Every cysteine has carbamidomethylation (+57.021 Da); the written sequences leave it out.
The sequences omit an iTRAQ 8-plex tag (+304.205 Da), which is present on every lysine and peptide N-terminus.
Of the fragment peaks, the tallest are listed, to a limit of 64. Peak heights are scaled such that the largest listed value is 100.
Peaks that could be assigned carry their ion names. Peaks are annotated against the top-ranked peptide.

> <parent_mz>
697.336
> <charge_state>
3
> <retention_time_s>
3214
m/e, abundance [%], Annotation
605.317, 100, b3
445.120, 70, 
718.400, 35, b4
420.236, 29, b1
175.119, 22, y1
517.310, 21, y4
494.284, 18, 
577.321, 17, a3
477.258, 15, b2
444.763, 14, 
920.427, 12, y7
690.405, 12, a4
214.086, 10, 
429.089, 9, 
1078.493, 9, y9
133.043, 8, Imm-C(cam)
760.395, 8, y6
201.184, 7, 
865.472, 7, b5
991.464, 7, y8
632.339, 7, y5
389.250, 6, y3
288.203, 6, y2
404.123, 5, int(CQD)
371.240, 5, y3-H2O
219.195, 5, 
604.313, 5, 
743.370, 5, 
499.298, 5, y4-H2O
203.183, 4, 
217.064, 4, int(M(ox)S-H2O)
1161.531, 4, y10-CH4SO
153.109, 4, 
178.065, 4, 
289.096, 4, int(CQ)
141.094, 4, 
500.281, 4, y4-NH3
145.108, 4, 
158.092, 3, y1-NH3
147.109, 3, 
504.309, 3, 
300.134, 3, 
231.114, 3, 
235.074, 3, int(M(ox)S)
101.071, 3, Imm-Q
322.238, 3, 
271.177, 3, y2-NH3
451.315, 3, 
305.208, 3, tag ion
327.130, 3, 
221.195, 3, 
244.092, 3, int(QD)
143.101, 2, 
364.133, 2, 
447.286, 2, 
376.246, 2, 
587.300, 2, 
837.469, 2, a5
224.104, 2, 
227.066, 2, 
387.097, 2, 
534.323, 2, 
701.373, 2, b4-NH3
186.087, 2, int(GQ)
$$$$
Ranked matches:
1) DGQIFM(ox)SACQDQTIR, 0.99
PTMs: oxidation on M6; Molecular formula: C79[13C]7H140N25[15N]O30S2; Theoretical neutral mass: 2088.9875 Da; Share of listed intensity explained: 65%; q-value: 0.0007; Protein: DDB1- and CUL4-associated factor 11 (Dcaf11, Q5M9G8); Neutral mass: 2088.986 Da; Order not shown by the fragments: none

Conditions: organism=Rattus rattus. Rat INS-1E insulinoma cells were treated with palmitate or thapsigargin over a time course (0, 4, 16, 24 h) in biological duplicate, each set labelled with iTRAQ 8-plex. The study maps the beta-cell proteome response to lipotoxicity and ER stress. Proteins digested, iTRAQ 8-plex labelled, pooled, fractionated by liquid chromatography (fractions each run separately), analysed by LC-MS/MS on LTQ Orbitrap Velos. Recorded for this sample: material: INS-1E insulinoma cells; strain: INS-1E. Protein cleavage by trypsin. Instrument and fragmentation method: LTQ Orbitrap Velos, HCD.